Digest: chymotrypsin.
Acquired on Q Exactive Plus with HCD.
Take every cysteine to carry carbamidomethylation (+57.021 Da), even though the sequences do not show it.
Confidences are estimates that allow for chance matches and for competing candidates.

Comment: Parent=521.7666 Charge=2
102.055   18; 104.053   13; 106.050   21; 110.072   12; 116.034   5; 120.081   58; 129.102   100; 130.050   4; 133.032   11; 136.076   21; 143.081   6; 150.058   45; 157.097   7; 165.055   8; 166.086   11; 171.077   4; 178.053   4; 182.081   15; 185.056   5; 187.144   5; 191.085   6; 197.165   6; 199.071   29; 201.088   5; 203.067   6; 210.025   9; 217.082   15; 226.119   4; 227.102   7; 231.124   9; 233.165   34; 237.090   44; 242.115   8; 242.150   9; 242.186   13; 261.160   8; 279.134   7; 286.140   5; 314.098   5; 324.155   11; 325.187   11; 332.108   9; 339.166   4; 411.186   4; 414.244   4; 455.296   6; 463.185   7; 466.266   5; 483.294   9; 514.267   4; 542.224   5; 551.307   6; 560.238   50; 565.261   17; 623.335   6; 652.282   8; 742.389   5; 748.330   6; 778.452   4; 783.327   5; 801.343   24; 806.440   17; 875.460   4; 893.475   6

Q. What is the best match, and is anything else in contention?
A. KIPGSPPESM
ID confidence: 99%

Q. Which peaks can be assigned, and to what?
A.
  150.06 y(1)
  237.09 y(2)
  463.19 y(4)
  560.24 y(5)
  801.34 y(8)
  242.19 b(2)
  483.29 b(5)
  242.15 b(5)^2+
  806.44 b(8)
  893.48 b(9)
  542.22 y(5)-18
  783.33 y(8)-18
  466.27 b(5)-17
  875.46 b(9)-18
  455.30 a(5)
  242.12 int PGS
  324.16 int PPE
  339.17 int PGSP
  411.19 int SPPE
  565.26 int PGSPPE
  102.06 immonium E
  104.05 immonium M